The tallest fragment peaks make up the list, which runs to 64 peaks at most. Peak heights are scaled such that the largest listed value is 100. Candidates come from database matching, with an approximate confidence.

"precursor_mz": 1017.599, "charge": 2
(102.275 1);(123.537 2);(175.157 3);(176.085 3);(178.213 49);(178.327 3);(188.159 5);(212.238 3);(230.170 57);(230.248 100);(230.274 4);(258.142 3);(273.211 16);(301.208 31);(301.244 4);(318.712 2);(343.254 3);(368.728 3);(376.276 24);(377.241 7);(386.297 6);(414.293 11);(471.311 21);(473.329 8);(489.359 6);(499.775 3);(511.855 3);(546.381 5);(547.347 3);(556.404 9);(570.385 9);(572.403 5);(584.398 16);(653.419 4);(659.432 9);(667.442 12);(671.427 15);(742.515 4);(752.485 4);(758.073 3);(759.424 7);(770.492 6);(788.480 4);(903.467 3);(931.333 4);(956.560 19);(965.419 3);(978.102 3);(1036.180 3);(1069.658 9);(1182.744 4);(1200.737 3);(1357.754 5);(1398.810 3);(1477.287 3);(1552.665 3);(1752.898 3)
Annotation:
* 376.276 = y1 +K[TMT6plex]
* 489.359 = y2 +L
* 301.208 = b1 +[TMT6plex]-A
* 414.293 = b2 +I
* 471.311 = b3 +G
* 584.398 = b4 +L
* 671.427 = b5 +S
* 770.492 = b6 +V
* 956.560 = b8 +AD
* 1069.658 = b9 +L
* 1182.744 = b10 +I
* 1398.810 = b12 +ES
* 659.432 = y4-CH4SO
* 653.419 = b5-H2O
* 752.485 = b6-H2O
* 273.211 = a1
* 386.297 = a2
* 556.404 = a4
* 230.170 = intact tag
Peptide call: [TMT6plex]-AIGLSVADLIESM[Oxidation]LK[TMT6plex] [99%]
Mods: a TMT 6/10/11-plex tag on the N-terminus, oxidation on M13 and a TMT 6/10/11-plex tag on K15
Calculated monoisotopic mass: 2033.1848 Da
Matched intensity: 48%
Bonds covered: 12 of 14
Source protein: L-lactate dehydrogenase B chain (Ldhb, P16125)
Taxon: Mus musculus
Observed mass: 2033.183 Da
Cleavage: one end was not made by the enzyme
Residues whose order the peaks leave open: A7-D8, E11-S12

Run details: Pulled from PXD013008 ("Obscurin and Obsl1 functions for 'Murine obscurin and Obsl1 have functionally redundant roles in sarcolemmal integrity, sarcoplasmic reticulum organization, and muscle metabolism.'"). The sample analysed here came from Mus musculus. Conditions of this sample: run type: fraction series; material: soleus muscle. Cleavage enzyme: trypsin. Acquisition details: instrument LTQ Orbitrap Elite, fragmentation HCD.